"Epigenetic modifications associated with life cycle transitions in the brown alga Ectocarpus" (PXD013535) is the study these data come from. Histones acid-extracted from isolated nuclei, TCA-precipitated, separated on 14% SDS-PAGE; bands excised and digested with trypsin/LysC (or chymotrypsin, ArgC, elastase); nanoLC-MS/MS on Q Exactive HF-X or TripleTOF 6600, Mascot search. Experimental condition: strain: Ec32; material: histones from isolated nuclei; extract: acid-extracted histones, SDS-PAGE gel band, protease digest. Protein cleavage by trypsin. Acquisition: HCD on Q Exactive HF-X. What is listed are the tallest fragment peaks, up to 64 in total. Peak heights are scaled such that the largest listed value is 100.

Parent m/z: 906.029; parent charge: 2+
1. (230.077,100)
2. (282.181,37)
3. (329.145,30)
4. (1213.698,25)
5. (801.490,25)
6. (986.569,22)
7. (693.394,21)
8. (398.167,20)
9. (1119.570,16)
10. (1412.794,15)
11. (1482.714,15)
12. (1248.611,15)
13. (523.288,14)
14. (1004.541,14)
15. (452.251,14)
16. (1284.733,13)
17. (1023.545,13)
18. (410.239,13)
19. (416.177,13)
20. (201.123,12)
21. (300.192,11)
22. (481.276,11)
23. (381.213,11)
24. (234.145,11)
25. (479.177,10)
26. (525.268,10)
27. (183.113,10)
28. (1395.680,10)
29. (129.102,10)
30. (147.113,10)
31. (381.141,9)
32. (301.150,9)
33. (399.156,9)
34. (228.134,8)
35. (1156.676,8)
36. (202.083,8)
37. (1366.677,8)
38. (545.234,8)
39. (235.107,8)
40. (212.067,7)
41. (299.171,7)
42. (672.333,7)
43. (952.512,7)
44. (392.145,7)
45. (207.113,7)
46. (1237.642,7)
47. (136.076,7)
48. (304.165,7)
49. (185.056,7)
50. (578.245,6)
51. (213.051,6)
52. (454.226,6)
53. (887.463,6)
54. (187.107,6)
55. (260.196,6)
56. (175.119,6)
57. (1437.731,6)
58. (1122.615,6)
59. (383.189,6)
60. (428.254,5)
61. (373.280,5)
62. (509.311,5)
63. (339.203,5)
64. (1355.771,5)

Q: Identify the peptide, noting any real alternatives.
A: VTVVGAAGGIGQPMSLLLK
Probability correct: 99%
Not ruled out: none

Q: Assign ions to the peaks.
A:
- 147.113: y(1)
- 260.196: y(2)
- 373.280: y(3)
- 801.490: y(7)
- 986.569: y(9)
- 1156.676: y(11)
- 1213.698: y(12)
- 1284.733: y(13)
- 1355.771: y(14)
- 1412.794: y(15)
- 201.123: b(2)
- 300.192: b(3)
- 129.102: y(1)-H2O
- 183.113: b(2)-H2O
- 282.181: b(3)-H2O
- 509.311: b(6)-H2O
- 228.134: int VGA
- 299.171: int IGQ
Likely also present: FGVAAEDVATTAYEIVR (2+, m/z 906.46): y(1) 175.119, b(3) 304.165, y(8) 952.512, y(9) 1023.545, y(10) 1122.615, y(11) 1237.642, y(12) 1366.677